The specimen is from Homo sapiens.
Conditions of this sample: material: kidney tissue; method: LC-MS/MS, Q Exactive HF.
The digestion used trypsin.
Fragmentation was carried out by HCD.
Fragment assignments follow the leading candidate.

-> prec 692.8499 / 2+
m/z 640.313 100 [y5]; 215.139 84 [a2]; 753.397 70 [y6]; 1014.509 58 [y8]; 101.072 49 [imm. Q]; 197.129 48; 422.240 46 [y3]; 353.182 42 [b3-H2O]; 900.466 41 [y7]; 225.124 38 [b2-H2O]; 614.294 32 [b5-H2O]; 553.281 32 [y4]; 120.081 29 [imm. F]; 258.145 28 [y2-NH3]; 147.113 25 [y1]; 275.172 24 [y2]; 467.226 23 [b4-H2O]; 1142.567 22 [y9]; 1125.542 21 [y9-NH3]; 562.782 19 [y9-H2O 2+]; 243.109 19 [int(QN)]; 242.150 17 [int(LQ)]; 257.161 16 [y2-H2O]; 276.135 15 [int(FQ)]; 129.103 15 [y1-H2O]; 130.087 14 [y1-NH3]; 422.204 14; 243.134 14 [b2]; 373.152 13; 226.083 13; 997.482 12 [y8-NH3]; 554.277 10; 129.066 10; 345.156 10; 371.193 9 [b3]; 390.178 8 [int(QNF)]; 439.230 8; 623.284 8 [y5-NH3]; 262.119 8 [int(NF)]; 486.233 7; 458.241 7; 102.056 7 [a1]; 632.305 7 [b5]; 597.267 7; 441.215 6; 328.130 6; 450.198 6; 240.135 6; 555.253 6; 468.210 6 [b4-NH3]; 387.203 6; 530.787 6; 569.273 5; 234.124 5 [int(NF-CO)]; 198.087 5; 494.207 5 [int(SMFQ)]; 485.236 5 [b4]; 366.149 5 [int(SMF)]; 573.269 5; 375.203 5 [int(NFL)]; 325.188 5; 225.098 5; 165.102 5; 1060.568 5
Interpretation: ELQNFLSMFQK - 99%
Modifications: none
Calculated mass: 1383.6857 Da
Intensity explained: 81%
Protein: WASH complex subunit 5 (WASHC5, Q12768)
Location: 887-897
Order not fixed by the main ion series: E1-L2